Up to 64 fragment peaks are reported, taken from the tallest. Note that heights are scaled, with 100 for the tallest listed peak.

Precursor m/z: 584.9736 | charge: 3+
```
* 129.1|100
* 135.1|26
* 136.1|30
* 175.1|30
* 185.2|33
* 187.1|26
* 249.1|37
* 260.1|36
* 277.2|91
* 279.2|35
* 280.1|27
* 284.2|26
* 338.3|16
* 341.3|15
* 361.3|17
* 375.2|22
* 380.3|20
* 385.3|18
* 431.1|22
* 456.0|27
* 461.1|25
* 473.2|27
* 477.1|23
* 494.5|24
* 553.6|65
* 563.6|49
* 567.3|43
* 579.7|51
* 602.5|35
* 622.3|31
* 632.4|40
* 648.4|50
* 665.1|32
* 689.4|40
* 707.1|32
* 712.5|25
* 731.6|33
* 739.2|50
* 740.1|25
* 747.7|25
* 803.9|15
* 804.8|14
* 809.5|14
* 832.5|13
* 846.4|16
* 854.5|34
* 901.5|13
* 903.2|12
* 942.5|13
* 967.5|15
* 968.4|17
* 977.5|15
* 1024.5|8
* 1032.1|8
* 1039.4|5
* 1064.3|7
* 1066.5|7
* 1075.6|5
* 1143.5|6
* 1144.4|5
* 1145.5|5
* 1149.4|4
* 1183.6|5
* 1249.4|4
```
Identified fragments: y2 +LK (260.1), y4 +M[Oxidation]S (494.5), y6 +PG (648.4), y9 3+ +NMK (341.3), y12 2+ +KDL (689.4), y13 2+ +V (739.2), b2 +FE (277.2), b7 (846.4), b8 +M (977.5), b9 2+ +K (553.6), b13 2+ (747.7), y1-H2O (129.1), a2 (249.1), b14 2+ or y14 2+ (803.9)
Candidates:
1) FEVKDLNMKPGM[Oxidation]SLK | likely
2) FEVKDLNM[Oxidation]KPGMSLK | long shot
Source protein: Galectin-2 (Lgals2, Q9CQW5)
Species: Mus musculus
Measured neutral mass: 1751.899 Da

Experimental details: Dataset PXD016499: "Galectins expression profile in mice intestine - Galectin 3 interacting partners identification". Taxon: Mus musculus. Sample conditions: strain: C57BL/6; material: jejunum enterocytes. The peptides result from digestion with trypsin. The data were collected using HCD fragmentation. The fragment scans are low resolution (about ±0.5 m/z).